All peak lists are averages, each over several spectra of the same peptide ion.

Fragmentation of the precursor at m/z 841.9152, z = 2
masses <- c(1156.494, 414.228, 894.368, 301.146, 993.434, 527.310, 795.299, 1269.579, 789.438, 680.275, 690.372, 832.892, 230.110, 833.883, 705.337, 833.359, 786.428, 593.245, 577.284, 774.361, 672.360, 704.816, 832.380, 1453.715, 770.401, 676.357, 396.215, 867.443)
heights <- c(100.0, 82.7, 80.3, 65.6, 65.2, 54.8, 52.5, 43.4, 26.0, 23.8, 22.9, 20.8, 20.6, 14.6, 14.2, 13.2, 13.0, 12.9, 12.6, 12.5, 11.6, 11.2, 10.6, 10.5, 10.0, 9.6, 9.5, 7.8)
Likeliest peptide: TQAIIYVVDSSDTDR (almost certain, 99%)
Formula: C71H115N19O28
Backbone bonds with an ion: 9 of 14
Order taken from the database: T1-Q2, S11-R15
Labelled peaks: y5 (593.245), y6 +S (680.275), y7 +D (795.299), y8 +V (894.368), y9 +V (993.434), y10 +Y (1156.494), y11 +I (1269.579), b2 +TQ (230.110), b3 +A (301.146), b4 +I (414.228), b5 +I (527.310), b6 +Y (690.372), b7 +V (789.438), b4-H2O (396.215), b6-H2O (672.360), precursor-H2O++ (832.892)

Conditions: The sample material stems from Zea mays. For these spectra the fragmentation method was CID.